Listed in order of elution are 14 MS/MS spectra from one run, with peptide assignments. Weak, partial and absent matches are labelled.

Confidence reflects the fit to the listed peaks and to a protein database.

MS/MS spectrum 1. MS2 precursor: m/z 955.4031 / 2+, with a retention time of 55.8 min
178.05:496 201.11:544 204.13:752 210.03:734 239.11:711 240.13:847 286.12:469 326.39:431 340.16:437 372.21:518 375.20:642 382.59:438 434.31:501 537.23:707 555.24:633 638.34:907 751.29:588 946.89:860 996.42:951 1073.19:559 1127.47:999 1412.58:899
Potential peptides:
  [Gln->pyro-Glu]-QEEKGPMMSC[Carbamidomethyl]TC[Carbamidomethyl]LGNGK	90%
Matched peaks: y2 = 204.13 | internal GPM = 286.12 | y4 = 375.20 | b5-H2O = 537.23 | b5 = 555.24 | precursor-NH3++ = 946.89 | y9 = 996.42 | y10 = 1127.47 | y13 = 1412.58

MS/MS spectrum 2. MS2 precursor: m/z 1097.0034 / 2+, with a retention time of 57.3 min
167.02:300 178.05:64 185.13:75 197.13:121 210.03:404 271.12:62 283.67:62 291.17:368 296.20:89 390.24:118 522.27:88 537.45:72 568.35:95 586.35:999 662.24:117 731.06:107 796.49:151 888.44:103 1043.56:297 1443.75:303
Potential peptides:
  DEC[Carbamidomethyl]KEQC[Carbamidomethyl]TVSC[Carbamidomethyl]PIPVVSGK	90%
Matched peaks: internal PV = 197.13 | y3 = 291.17 | internal PVV = 296.20 | y4 = 390.24 | y10++ = 522.27 | y6-H2O = 568.35 | y6 = 586.35 | b5 = 662.24 | y8 = 796.49 | y10 = 1043.56

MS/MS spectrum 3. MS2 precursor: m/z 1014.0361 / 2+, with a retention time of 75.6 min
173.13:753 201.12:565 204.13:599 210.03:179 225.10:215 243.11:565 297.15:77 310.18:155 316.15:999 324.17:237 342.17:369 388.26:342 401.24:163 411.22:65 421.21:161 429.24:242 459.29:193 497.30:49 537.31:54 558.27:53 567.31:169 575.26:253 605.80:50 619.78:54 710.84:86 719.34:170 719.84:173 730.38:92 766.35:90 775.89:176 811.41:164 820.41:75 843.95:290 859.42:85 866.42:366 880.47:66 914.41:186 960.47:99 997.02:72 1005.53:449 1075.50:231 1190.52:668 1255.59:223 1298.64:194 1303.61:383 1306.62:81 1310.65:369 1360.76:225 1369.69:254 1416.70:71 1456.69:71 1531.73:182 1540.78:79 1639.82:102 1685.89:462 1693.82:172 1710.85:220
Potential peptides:
  QNVPNNPGRYDLSLAALGK	90%
Matched peaks: internal LS-CO = 173.13 | internal LS = 201.12 | y2 = 204.13 | b2-H2O = 225.10 | b2 = 243.11 | internal DLS = 316.15 | b3-H2O = 324.17 | b3 = 342.17 | y4 = 388.26 | internal DLSL = 429.24 | y5 = 459.29 | b11-NH3++ = 619.78 | b13-H2O++ = 719.34 | b13-NH3++ = 719.84 | b14-H2O++ = 775.89 | b15-H2O++ = 811.41 | b15++ = 820.41 | b9-NH3 = 960.47 | precursor-NH3++ = 1005.53 | b11 = 1255.59 | y13 = 1360.76 | b15 = 1639.82 | y16 = 1685.89 | b16-NH3 = 1693.82 | b16 = 1710.85

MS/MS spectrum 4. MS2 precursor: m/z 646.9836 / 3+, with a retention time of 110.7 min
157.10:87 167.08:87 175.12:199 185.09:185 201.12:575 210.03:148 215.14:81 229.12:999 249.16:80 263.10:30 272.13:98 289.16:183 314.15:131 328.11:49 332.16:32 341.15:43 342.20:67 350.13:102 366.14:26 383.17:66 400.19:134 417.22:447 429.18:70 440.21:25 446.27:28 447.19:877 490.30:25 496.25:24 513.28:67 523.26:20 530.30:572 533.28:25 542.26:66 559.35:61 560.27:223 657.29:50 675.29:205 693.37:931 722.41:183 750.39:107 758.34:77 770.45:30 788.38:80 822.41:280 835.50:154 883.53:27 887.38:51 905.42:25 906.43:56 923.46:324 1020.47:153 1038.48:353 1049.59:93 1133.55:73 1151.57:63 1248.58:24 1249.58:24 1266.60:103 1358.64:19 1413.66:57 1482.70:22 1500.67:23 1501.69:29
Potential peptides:
  VEIPSFDIDTEYLQNR	99%
Matched peaks: internal PS-CO = 157.10 | internal PS-H2O = 167.08 | y1 = 175.12 | internal PS = 185.09 | a2 = 201.12 | b2 = 229.12 | internal FD = 263.10 | y2-NH3 = 272.13 | y2 = 289.16 | internal PSF-H2O = 314.15 | internal PSF = 332.16 | b3 = 342.20 | internal SFD = 350.13 | y3-NH3 = 400.19 | y3 = 417.22 | internal PSFD = 447.19 | y4-NH3 = 513.28 | y4 = 530.30 | internal PSFDI = 560.27 | internal PSFDID = 675.29 | y5 = 693.37 | b7 = 788.38 | y6 = 822.41 | y7-NH3 = 906.43 | y7 = 923.46 | y8-H2O = 1020.47 | y8 = 1038.48 | y9-H2O = 1133.55 | y9 = 1151.57 | y10-H2O = 1248.58 | y10-H2O isotope = 1249.58 | y10 = 1266.60 | y11 = 1413.66

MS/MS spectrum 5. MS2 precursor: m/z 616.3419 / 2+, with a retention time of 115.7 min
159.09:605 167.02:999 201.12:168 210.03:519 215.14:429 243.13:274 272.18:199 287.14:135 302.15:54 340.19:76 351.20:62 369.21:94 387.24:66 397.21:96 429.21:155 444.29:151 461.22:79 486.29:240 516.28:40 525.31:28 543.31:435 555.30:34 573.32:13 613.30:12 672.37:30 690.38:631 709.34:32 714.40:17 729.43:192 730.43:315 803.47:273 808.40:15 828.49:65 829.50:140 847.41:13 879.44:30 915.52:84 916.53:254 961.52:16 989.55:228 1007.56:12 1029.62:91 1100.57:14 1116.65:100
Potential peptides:
  LEWLFGPLEK	99%
Matched peaks: imm. W = 159.09 | a2 = 215.14 | b2 = 243.13 | internal FGP = 302.15 | internal PLE = 340.19 | internal GPLE = 397.21 | b3 = 429.21 | y4 = 486.29 | y5-H2O = 525.31 | y5 = 543.31 | y6-H2O = 672.37 | y6 = 690.38 | y7 = 803.47 | y8 = 989.55 | y9-H2O = 1100.57
Probably mixed in: ISLSVLGDVLGR/2 at m/z 614.87, with b2 = 201.12 | y4 = 444.29 | y7 = 729.43 | y8 = 828.49 | y9 = 915.52

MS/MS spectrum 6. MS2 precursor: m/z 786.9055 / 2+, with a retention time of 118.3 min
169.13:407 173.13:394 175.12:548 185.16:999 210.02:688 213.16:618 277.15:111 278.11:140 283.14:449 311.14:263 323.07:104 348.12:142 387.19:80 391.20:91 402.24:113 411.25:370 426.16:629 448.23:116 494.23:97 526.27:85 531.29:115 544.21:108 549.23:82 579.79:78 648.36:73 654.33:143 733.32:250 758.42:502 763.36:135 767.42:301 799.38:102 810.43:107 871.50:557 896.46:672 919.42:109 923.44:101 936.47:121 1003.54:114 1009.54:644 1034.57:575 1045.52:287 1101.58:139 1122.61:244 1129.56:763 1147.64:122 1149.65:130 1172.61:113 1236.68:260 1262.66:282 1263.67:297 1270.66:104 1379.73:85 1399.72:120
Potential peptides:
  YFDLYINLEVAGR	99%
Matched peaks: y1 = 175.12 | a2 = 283.14 | b2 = 311.14 | internal YIN = 391.20 | y4 = 402.24 | b3 = 426.16 | y5 = 531.29 | y7 = 758.42 | y8 = 871.50 | y9 = 1034.57 | y10 = 1147.64 | y11 = 1262.66 | y11 isotope = 1263.67 | b10 = 1270.66

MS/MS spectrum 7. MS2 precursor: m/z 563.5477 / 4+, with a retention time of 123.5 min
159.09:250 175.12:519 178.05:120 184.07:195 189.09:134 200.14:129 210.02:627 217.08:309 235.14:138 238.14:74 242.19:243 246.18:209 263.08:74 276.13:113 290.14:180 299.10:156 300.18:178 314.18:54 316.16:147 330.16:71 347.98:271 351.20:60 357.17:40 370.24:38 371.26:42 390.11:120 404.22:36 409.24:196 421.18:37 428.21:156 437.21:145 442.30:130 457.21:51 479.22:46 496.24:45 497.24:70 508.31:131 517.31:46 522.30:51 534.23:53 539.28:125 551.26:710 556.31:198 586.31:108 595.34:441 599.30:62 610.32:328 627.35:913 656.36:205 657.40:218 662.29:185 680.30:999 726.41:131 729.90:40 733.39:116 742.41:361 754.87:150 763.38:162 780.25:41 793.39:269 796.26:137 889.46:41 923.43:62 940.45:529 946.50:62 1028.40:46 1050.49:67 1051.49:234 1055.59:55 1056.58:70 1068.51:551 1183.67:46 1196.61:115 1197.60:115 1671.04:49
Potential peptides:
  AKIENAVSELKQFIENFDR	50%
  AKLENAVSELKQFIENFDR	50%
Matched peaks (first sequence): y1 = 175.12 | internal SE-CO = 189.09 | b2 = 200.14 | internal SE = 217.08 | internal KI = 242.19 | y4++ = 276.13 | y2 = 290.14 | b6++ = 314.18 | internal SEL = 330.16 | internal IEN = 357.17 | internal LKQ = 370.24 | internal IENA = 428.21 | y3 = 437.21 | internal LKQF = 517.31 | y4-NH3 = 534.23 | b5-NH3 = 539.28 | y4 = 551.26 | b5 = 556.31 | b6-NH3 = 610.32 | b6 = 627.35 | b12++ = 656.36 | y5-H2O = 662.29 | y5 = 680.30 | b7 = 726.41 | b13++ = 729.90 | y12-NH3++ = 754.87 | y12++ = 763.38 | y6 = 793.39 | y7-NH3 = 923.43 | y7 = 940.45 | y8-H2O = 1050.49 | y8-NH3 = 1051.49 | b10 = 1055.59 | b10 isotope = 1056.58 | y8 = 1068.51 | b11 = 1183.67 | y9 = 1196.61

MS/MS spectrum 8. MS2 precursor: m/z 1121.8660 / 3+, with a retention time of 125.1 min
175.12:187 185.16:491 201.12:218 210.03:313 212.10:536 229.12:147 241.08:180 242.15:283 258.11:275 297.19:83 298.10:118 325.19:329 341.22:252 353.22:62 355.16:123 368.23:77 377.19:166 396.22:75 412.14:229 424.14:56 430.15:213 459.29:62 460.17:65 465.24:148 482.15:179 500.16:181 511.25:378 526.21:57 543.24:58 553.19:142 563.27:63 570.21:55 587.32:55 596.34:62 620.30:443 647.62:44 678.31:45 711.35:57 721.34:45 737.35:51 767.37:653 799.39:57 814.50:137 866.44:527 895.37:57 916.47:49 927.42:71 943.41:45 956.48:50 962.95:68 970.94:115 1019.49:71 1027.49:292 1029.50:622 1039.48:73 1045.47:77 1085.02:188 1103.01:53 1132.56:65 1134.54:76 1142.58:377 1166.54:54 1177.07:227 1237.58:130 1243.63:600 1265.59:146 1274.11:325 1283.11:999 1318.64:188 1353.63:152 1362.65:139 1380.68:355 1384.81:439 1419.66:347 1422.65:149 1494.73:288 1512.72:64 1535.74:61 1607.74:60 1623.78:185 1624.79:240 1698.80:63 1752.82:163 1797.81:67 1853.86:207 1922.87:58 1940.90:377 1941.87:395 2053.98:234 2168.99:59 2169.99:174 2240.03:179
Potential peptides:
  VLQEGDSAPNIADLSTEENHTLYVFGWMAR	99%
Matched peaks: y1 = 175.12 | a2 = 185.16 | internal LS = 201.12 | internal PN = 212.10 | internal DL = 229.12 | internal LQ = 242.15 | internal QE = 258.11 | internal PNI = 325.19 | b3 = 341.22 | y3 = 377.19 | internal APNI = 396.22 | internal QEGD = 430.15 | internal PNIAD = 511.25 | y4 = 563.27 | y5 = 620.30 | y6 = 767.37 | y7 = 866.44 | y16++ = 970.94 | y17++ = 1027.49 | y8 = 1029.50 | y18++ = 1085.02 | b21-NH3++ = 1103.01 | y9 = 1142.58 | y20++ = 1177.07 | y10 = 1243.63 | y22-NH3++ = 1274.11 | y11 = 1380.68 | y12 = 1494.73 | y13 = 1623.78 | y13 isotope = 1624.79 | y14 = 1752.82 | y15 = 1853.86 | y16-H2O = 1922.87 | y16 = 1940.90 | y17 = 2053.98 | y18 = 2168.99 | y19 = 2240.03

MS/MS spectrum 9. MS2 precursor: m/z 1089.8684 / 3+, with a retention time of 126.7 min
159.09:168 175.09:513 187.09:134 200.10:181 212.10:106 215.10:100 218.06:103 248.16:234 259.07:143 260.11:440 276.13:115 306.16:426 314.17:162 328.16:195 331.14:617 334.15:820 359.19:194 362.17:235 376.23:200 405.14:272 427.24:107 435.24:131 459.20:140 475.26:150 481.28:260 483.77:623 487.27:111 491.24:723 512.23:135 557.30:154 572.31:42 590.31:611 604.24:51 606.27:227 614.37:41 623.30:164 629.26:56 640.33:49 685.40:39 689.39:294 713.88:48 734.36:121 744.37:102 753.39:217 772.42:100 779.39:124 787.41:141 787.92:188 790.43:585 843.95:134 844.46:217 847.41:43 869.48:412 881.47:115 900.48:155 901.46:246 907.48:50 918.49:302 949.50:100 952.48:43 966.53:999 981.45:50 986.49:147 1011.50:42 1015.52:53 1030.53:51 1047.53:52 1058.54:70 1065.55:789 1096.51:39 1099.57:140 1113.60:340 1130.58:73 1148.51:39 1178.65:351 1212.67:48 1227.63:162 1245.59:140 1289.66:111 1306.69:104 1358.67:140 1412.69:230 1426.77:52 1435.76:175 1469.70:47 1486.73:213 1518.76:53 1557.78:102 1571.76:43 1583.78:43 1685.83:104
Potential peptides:
  MQAQFKPLADDLQAQM[Oxidation]EQLFQTVVDQTK	99%
Matched peaks: internal QA = 200.10 | internal VD = 215.10 | y2 = 248.16 | b2 = 260.11 | internal QF = 276.13 | internal VVD = 314.17 | internal QAQ = 328.16 | b3 = 331.14 | y3-NH3 = 359.19 | y3 = 376.23 | internal QM[Oxidation]E = 405.14 | b4 = 459.20 | y4 = 491.24 | internal PLADD = 512.23 | y5-H2O = 572.31 | y5 = 590.31 | b5 = 606.27 | b11++ = 623.30 | y6 = 689.39 | b6 = 734.36 | y7-H2O = 772.42 | b14++ = 779.39 | y7 = 790.43 | y14-NH3++ = 847.41 | y8-H2O = 900.48 | y8-NH3 = 901.46 | y8 = 918.49 | b17++ = 981.45 | b9 = 1015.52 | y9-H2O = 1047.53 | y9 = 1065.55 | b10 = 1130.58 | y10 = 1178.65 | b11 = 1245.59 | y11-NH3 = 1289.66 | y11 = 1306.69 | b12 = 1358.67 | y12 = 1435.76 | b13-NH3 = 1469.70 | b13 = 1486.73 | b14 = 1557.78 | b15 = 1685.83

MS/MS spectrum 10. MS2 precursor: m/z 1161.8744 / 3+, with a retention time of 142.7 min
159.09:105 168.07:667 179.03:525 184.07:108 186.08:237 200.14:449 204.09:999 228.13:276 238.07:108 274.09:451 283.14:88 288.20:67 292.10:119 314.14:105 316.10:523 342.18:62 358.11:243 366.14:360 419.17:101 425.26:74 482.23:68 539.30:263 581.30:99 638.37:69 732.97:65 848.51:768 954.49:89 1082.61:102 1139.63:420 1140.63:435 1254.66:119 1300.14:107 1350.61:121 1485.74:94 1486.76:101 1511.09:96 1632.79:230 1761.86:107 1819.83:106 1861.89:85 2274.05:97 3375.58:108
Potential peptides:
  NLGGASVWTLDMDDFTGAFC[Carbamidomethyl]ADGSFPLVNHLR	90%
Matched peaks: imm. W = 159.09 | a2 = 200.14 | b2 = 228.13 | y2 = 288.20 | b4 = 342.18 | y3 = 425.26 | b6-H2O = 482.23 | y4 = 539.30 | b7-H2O = 581.30 | y5 = 638.37 | y7 = 848.51 | y9 = 1082.61 | y10 = 1139.63 | y10 isotope = 1140.63 | y11 = 1254.66 | y13 = 1485.74 | y14 = 1632.79 | y17 = 1861.89

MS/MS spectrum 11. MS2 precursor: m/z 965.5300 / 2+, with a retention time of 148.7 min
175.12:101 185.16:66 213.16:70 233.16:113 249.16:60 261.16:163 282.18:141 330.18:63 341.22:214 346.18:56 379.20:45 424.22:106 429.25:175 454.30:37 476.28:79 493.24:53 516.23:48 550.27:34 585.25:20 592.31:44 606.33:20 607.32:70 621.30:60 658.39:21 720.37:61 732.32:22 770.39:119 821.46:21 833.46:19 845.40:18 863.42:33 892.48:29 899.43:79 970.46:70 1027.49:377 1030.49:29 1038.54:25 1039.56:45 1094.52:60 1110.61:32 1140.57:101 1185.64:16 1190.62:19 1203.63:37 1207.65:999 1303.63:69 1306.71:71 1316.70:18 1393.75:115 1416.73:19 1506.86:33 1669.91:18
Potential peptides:
  LFYLSVPAFAYAVIAER	99%
Matched peaks: y1 = 175.12 | internal VI-CO = 185.16 | internal VI = 213.16 | a2 = 233.16 | b2 = 261.16 | b3 = 424.22 | internal PAFAY = 550.27 | b5-H2O = 606.33 | internal PAFAYA = 621.30 | y6 = 658.39 | y7 = 821.46 | y8 = 892.48 | y9 = 1039.56 | y10 = 1110.61 | y11-NH3 = 1190.62 | y11 = 1207.65 | y12 = 1306.71 | y13 = 1393.75 | y15 = 1669.91

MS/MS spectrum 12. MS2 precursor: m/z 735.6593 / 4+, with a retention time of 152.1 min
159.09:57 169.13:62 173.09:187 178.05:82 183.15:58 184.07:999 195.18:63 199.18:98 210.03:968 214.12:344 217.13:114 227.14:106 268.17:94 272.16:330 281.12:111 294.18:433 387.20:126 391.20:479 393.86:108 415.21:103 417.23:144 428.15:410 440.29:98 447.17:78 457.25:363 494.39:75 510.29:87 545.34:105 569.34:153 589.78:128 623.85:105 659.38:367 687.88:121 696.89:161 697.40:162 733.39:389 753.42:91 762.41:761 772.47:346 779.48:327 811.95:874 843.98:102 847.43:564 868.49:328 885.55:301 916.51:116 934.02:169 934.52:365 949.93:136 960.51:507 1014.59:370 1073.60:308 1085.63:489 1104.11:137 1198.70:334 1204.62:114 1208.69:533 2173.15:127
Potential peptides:
  GLIREPLKSVDPSMVLMLLNYLYFK	99%
Matched peaks: y2 = 294.18 | internal LNY = 391.20 | b4 = 440.29 | y3 = 457.25 | b5 = 569.34 | b13-H2O++ = 687.88 | b13++ = 696.89 | b13++ isotope = 697.40 | y5 = 733.39 | b14-H2O++ = 753.42 | b14++ = 762.41 | b7 = 779.48 | b15++ = 811.95 | y6 = 847.43 | b16++ = 868.49 | b17++ = 934.02 | b17++ isotope = 934.52 | y7 = 960.51 | y8 = 1073.60 | b20++ = 1104.11 | b11 = 1208.69

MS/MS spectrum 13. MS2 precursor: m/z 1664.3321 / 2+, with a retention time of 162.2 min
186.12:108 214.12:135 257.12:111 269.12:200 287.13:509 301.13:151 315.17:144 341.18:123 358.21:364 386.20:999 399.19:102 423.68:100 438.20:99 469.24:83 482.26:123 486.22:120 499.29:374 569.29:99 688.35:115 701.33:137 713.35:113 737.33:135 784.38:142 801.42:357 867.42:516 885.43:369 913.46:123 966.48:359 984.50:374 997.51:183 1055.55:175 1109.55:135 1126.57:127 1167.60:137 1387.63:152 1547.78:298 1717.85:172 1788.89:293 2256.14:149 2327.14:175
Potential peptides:
  ATNVLSDTTVAAMTYAGILQDQVYHILYQQ	60%
  something else	40%
Matched peaks: internal NV-CO = 186.12 | internal NV = 214.12 | y2-H2O = 257.12 | b3-H2O = 269.12 | b3 = 287.13 | internal YH = 301.13 | internal TNV = 315.17 | a4 = 358.21 | b4 = 386.20 | y3 = 438.20 | b5-NH3 = 482.26 | b5 = 499.29 | b8-H2O = 784.38 | y6 = 801.42 | b9-H2O = 885.43 | b10-H2O = 984.50 | b12-H2O = 1126.57 | y12 = 1547.78

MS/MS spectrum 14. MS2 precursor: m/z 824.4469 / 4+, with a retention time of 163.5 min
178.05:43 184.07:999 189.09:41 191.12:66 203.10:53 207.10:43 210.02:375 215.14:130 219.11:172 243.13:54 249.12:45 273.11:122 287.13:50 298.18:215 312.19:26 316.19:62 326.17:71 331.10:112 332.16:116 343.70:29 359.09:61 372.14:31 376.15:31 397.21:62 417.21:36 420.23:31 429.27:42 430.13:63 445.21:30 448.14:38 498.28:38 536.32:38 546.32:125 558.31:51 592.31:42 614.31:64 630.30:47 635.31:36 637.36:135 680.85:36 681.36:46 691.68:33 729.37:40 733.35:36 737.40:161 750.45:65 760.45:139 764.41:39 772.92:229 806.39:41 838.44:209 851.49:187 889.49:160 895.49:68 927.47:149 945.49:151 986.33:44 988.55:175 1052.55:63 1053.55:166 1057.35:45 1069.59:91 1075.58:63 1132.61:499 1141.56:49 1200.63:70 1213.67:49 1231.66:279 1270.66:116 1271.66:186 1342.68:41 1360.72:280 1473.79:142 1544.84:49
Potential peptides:
  TTLLESGSVGLVTFTLMALEVGSHTLTFTLR	99%
Matched peaks: b2 = 203.10 | internal TL = 215.14 | internal LE = 243.13 | internal TF = 249.12 | b3-H2O = 298.18 | b3 = 316.19 | internal TLMA = 417.21 | b4 = 429.27 | y4 = 536.32 | b5 = 558.31 | y5 = 637.36 | y13++ = 737.40 | y6 = 750.45 | y14-NH3++ = 764.41 | y14++ = 772.92 | y15++ = 838.44 | y7 = 851.49 | b10-H2O = 927.47 | b10 = 945.49 | y8 = 988.55 | y9 = 1075.58 | y10 = 1132.61 | y11-H2O = 1213.67 | y11 = 1231.66 | y12 = 1360.72 | y13 = 1473.79 | y14 = 1544.84

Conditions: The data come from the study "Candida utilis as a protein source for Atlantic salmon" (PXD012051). The analysed material came from Salmo salar. Conditions of this sample: material: blood plasma. Protease for the digest: trypsin. Data were collected on Q Exactive.